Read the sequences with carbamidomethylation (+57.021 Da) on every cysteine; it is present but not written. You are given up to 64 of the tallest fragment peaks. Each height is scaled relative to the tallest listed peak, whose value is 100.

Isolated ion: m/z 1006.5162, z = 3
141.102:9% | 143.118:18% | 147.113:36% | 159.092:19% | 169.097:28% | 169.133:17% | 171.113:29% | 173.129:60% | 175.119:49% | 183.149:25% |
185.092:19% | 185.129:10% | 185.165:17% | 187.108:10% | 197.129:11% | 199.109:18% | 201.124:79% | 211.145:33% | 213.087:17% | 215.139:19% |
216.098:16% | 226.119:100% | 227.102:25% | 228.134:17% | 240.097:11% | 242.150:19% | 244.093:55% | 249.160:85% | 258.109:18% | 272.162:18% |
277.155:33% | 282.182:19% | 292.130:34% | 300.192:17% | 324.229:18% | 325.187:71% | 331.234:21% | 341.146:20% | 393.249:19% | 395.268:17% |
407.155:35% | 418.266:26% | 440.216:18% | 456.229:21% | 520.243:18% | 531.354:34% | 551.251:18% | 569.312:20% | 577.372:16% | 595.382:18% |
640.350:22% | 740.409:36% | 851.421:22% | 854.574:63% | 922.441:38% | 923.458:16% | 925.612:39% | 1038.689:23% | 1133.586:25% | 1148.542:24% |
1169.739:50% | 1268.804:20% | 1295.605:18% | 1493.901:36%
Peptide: (pyro)-QFAAIHAEAPEFMEM(ox)SVEQEILVTGIK
Conf.: speculative
Competing matches: (pyro)-QFAAIHAEAPEFM(ox)EMSVEQEILVTGIK (speculative); NEYLFTVVM(ox)EESDRLLLGLRYSPTR (speculative)
Observed mass: 3016.527 Da
Ions assigned (first sequence): 147.113 -> y1; 201.124 -> y4-NH3²⁺; 300.192 -> y3-NH3; 418.266 -> y4; 922.441 -> b9; 1148.542 -> b11; 1295.605 -> b12
Likely also present: IYQDPQVMLAPLISIALK/2 at m/z 1007.08, with 277.155 -> b2; 331.234 -> y3; 520.243 -> b4; 531.354 -> y5; 854.574 -> y8; 925.612 -> y9; 1038.689 -> y10; 1169.739 -> y11; 1268.804 -> y12

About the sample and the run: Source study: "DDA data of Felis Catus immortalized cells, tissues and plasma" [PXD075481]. The biological source of the sample is Felis catus. Recorded for this sample: material: brain tissue; health: healthy. The proteins were cleaved with trypsin. Acquisition details: instrument Q Exactive HF, fragmentation HCD.